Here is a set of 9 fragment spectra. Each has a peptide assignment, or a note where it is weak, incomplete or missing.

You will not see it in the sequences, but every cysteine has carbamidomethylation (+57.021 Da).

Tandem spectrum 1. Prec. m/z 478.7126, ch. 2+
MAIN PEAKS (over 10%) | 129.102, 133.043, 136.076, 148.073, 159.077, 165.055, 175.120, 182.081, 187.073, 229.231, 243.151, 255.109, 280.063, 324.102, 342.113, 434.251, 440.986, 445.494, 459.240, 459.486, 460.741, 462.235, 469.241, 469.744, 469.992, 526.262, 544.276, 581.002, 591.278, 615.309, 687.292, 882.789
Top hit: DAKQTACY (highly likely, 90%)
Peak identities: C(cam) immonium (133.043), Y immonium (136.076), y1 (182.081), y2 (342.113), a2 (159.077), b5 (544.276), y2-H2O (324.102), b6 (615.309), b5-H2O (526.262), b2 (187.073)

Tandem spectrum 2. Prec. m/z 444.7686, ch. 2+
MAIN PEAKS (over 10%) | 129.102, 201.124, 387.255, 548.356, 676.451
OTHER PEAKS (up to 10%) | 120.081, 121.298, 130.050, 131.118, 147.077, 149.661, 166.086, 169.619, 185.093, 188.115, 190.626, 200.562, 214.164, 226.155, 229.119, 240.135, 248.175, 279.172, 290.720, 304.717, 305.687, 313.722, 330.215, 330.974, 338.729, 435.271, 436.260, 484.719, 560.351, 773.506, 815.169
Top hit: DPKIRIF (highly likely, 95%)
Peak identities: y6++ (387.255), y4 (548.356), y5 (676.451), int PK (226.155), a2 (185.093), y5++ (338.729), y5-NH3++ (330.215), y3 (435.271), F immonium (120.081), parent-NH3++ (436.260), b5++ (305.687), y6 (773.506), y1 (166.086), y2 (279.172)

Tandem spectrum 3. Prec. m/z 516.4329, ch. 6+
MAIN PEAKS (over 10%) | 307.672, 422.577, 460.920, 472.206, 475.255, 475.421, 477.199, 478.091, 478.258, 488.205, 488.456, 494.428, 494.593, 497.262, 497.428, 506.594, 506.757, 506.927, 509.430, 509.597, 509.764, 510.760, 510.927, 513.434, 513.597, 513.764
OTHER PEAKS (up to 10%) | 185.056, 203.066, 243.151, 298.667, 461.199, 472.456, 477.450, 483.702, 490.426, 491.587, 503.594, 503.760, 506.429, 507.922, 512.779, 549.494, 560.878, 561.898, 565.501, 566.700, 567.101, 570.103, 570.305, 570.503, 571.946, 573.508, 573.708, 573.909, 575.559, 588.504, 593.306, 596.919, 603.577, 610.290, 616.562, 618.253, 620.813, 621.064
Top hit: DDSSLSRREERPREDRPIREERGPR (less likely, 35%)
Peak identities: parent-NH3^6 isotope (513.764), parent-NH3^6 (513.597), y23^6 isotope (478.258), y24^6 isotope (497.428), y23^6 (478.091), y5++ (307.672), y24^6 (497.262), parent-H2O^6 (513.434), y10+++ (422.577), y11+++ (460.920), b15+++ (610.290), a2 (203.066), y5-H2O++ (298.667), b14+++ (571.946), y4++ (243.151)

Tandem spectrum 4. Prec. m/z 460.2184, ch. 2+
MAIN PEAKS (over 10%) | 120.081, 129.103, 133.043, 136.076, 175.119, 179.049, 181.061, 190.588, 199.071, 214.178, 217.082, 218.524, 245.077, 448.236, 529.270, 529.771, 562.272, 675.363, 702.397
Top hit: DELNCIR (highly likely, 85%)
Peak identities: y5 (675.363), a2 (217.082), y4 (562.272), b2 (245.077), y1 (175.119), y3 (448.236), C(cam) immonium (133.043)

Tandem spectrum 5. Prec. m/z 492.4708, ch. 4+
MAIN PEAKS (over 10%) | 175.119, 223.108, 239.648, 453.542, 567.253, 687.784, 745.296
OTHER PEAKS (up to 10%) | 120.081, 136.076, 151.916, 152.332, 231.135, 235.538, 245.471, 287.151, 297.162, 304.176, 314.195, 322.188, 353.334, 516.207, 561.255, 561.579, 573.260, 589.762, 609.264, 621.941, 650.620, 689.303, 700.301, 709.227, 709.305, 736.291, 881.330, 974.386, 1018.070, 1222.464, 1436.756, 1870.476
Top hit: none found

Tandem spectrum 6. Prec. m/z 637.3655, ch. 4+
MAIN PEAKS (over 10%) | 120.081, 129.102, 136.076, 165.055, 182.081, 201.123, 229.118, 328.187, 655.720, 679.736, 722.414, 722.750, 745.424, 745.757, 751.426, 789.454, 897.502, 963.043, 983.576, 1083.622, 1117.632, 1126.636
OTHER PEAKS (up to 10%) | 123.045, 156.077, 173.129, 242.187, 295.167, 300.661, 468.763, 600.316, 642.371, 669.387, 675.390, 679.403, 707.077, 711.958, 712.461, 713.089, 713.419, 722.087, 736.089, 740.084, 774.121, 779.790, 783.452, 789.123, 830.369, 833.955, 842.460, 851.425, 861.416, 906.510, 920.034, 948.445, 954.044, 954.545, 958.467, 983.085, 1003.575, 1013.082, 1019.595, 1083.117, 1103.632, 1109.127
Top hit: unassigned

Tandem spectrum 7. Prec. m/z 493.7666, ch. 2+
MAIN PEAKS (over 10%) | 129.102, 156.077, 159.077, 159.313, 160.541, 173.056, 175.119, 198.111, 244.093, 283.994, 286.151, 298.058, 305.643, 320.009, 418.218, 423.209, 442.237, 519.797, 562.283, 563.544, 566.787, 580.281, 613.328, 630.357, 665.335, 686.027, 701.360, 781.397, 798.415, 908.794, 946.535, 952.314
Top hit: DGAIQKANVA (highly likely, 90%)
Peak identities: b2 (173.056), b3 (244.093), b8 (798.415), b6 (613.328), y6 (630.357)

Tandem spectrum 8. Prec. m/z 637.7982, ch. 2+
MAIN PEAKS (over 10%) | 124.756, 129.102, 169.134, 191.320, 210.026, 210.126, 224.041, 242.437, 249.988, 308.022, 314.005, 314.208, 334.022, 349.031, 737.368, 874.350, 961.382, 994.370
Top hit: DGCRQQESPVV (about even, 60%)
Peak identities: b8 (961.382), y3 (314.208), b7 (874.350)

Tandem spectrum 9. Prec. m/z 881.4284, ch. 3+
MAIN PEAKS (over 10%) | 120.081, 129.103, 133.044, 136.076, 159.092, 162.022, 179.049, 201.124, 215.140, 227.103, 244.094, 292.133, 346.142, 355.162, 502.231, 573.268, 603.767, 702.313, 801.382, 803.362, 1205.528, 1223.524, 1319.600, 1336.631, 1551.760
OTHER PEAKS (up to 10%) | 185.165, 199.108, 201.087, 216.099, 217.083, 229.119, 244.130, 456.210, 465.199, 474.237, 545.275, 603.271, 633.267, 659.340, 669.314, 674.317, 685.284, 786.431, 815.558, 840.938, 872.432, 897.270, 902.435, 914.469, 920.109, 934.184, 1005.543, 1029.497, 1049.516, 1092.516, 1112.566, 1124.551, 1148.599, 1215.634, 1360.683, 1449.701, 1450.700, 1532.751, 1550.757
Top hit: DTFTWNKNESIITPEQFAEVLC (highly likely, 90%)
Peak identities: y1 (179.049), y2 (292.133), F immonium (120.081), int PEQ (355.162), int PEQFAE (702.313), b10 (1223.524), C(cam) immonium (133.044), b10-H2O (1205.528), b11 (1336.631), int SI (201.124), y5-H2O (573.268), int IT (215.140), int NE (244.094), W immonium (159.092), b11-NH3 (1319.600), y4-H2O (502.231), b3-H2O (346.142), b13 isotope (1551.760), b10-NH3++ (603.767), int PE (227.103), b2 (217.083), b10-H2O++ (603.271), b13 (1550.757), b5-H2O (633.267), b13-H2O (1532.751), y9 (1092.516), b12 isotope (1450.700), int AE (201.087), int TP (199.108), int NE-CO (216.099), int EV (229.119), int TPEQ (456.210), b12 (1449.701), b4 (465.199)

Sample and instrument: Source organism: Trichoplusia ni. Sample conditions: strain: High Five cells; material: purified recombinant human UBR4/KCMF1/CALM1 complex with copurified insect proteins; extract: HisTrap affinity and size-exclusion purification. Proteolytic enzyme: Asp-N. Spectra were recorded on Orbitrap Exploris 480 using HCD fragmentation.